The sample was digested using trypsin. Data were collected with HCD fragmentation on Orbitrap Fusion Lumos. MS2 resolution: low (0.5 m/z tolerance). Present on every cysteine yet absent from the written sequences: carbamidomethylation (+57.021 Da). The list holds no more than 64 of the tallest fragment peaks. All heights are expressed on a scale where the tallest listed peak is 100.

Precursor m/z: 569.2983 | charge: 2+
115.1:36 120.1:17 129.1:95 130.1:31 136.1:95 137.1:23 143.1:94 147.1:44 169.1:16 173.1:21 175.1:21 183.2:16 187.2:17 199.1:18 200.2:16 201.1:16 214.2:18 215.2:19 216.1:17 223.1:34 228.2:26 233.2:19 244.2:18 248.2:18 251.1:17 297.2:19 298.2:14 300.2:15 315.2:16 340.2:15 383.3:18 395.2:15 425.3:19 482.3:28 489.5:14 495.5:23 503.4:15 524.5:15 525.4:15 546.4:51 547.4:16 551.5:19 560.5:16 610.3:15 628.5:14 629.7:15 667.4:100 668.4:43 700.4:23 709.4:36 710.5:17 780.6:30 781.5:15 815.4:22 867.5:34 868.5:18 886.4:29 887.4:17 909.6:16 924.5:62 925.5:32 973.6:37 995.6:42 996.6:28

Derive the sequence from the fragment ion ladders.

With a charge of 2+, the precursor at m/z 569.2983 amounts to 1136.582 Da as a neutral molecule.

Starting from water plus a proton (19.018), the y series reads from the C-terminus:
y1 147.1: +128.1 = K/Q
y2 248.2: +101.1 = T
y3 395.2: +147.0 = F
y4 482.3: +87.1 = S
y5 610.3: +128.0 = K/Q
y6 667.4: +57.1 = G
y7 780.6: +113.2 = L/I
y8 867.5: +86.9 = S
y9 924.5: +57.0 = G
y10 995.6: +71.1 = A
Mass difference, last y ion to MH+: 142.0 = a gap consistent with A + A

From a start of one proton (1.007), the b ions read from the N-terminal end:
b2 143.1: +142.1 = a gap consistent with A + A
b3 214.2: +71.1 = A

Sequence with mass gaps: [142.1]AGSLG(K/Q)SFT(K/Q). Each L may be isoleucine.

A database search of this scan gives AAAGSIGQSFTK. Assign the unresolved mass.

142.1: AA, 142.074 by calculation
Calculated mass 1136.583 Da; observed 1136.582 Da.

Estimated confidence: 99%
Ions assigned: 115.1 (a2), 120.1 (immonium F), 129.1 (y1-H2O), 143.1 (b2), 147.1 (y1), 214.2 (b3), 248.2 (y2), 340.2 (b5-H2O), 395.2 (y3), 482.3 (y4), 560.5 (precursor-H2O(2+)), 610.3 (y5), 667.4 (y6), 668.4 (y6 isotope), 780.6 (y7), 781.5 (y7 isotope), 867.5 (y8), 868.5 (y8 isotope), 924.5 (y9), 925.5 (y9 isotope), 973.6 (b11-H2O), 995.6 (y10), 996.6 (y10 isotope)